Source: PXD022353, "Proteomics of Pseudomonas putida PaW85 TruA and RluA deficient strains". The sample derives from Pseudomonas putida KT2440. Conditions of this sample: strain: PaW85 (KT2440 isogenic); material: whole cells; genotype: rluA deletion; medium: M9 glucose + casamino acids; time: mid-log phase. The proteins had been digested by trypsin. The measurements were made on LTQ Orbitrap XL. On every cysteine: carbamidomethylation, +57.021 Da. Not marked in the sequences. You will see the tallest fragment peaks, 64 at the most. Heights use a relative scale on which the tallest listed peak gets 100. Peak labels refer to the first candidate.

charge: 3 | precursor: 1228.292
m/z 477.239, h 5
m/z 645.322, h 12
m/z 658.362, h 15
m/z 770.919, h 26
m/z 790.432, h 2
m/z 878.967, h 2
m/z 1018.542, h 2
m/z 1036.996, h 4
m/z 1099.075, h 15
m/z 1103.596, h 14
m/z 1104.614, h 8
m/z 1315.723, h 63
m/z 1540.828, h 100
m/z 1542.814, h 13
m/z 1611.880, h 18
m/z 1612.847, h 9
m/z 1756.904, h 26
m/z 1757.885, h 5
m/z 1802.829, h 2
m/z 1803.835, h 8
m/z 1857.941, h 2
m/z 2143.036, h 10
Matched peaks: {"y4": 477.239, "y7": 790.432, "y9": 1018.542, "y12": 1315.723, "y12^2+": 658.362, "y14": 1540.828, "y14^2+": 770.919, "y15": 1611.880, "b6": 645.322, "b20": 2143.036}
Peptide matches:
- TDKQTAPQQAGDLVEVENFAPQPSLLDSIISQSR	low, 60%